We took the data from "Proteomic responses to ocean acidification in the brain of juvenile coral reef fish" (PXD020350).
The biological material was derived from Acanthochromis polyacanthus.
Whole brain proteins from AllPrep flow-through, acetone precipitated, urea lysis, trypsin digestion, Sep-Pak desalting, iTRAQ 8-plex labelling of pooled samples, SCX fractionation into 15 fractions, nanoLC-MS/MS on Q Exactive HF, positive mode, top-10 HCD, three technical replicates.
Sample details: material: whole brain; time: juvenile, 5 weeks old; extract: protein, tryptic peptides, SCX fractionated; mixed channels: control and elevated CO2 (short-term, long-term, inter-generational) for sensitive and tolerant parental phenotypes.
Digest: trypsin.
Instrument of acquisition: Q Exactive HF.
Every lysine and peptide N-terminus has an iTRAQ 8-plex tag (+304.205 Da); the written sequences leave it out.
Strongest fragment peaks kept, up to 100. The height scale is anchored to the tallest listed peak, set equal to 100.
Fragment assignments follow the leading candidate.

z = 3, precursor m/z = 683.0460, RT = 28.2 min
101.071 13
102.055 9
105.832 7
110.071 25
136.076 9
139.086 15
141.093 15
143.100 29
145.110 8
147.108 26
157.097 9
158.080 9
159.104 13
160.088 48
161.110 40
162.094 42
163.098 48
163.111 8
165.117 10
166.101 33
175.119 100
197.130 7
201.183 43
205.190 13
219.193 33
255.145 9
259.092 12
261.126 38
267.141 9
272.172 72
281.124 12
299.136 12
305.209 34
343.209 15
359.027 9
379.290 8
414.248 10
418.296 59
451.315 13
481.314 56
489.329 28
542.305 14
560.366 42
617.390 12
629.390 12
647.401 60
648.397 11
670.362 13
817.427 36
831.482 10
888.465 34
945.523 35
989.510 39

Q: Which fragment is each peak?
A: 101.071 = imm(Q); 175.119 = y1; 255.145 = y2-NH3; 272.172 = y2; 281.124 = internal PSN-H2O; 299.136 = internal PSN; 305.209 = whole tag; 343.209 = y3; 414.248 = y4; 418.296 = b1; 489.329 = b2; 542.305 = y5; 560.366 = b3; 629.390 = b4-H2O; 647.401 = b4; 670.362 = y6; 817.427 = y7; 831.482 = b6; 888.465 = y8; 945.523 = b7; 989.510 = y9

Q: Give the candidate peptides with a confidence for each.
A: LAASPSNLTAFQQAAPR, confident

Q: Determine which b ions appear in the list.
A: b1, b2, b3, b4, b6 and b7.

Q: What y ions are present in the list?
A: y1, y2, y3, y4, y5, y6, y7, y8 and y9.

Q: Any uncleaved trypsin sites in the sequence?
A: Missed sites: 0.